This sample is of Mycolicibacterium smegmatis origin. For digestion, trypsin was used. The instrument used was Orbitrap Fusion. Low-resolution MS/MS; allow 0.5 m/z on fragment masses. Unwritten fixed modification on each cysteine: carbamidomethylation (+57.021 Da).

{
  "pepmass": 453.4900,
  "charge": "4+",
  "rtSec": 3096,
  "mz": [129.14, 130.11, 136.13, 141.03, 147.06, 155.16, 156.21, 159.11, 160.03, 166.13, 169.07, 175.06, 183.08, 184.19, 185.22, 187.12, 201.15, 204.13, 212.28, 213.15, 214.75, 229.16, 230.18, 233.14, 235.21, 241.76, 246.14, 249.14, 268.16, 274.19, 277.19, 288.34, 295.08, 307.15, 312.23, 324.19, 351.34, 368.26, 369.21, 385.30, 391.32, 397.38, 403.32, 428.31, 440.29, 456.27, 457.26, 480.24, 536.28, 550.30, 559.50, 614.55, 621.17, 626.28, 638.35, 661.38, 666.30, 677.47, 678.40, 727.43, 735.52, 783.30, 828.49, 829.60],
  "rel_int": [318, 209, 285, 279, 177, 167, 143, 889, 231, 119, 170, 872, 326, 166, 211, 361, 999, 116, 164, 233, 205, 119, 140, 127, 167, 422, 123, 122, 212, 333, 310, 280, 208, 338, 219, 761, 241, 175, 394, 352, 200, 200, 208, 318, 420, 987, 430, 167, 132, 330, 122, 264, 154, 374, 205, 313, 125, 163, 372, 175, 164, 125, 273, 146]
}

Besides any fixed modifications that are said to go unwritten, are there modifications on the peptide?
None to report.

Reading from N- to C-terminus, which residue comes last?
Arginine, i.e. R.

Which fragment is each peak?
175.06: y1 +R | 312.23: y2 +H | 440.29: y3 +Q | 626.28: y4 +W | 727.43: y5 +T | 828.49: y6 +T | 480.24: y7^2+ +M | 678.40: y11^2+ | 385.30: b3 +LRD | 456.27: b4 +A | 277.19: b5^2+ +P | 666.30: b6 +L | 536.28: b5-17 | 368.26: b3-17 or b7-18^2+ | 159.11: immonium W | 829.60: y6 isotope

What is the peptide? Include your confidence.
LRDAPLSVMTTWQHR (99%)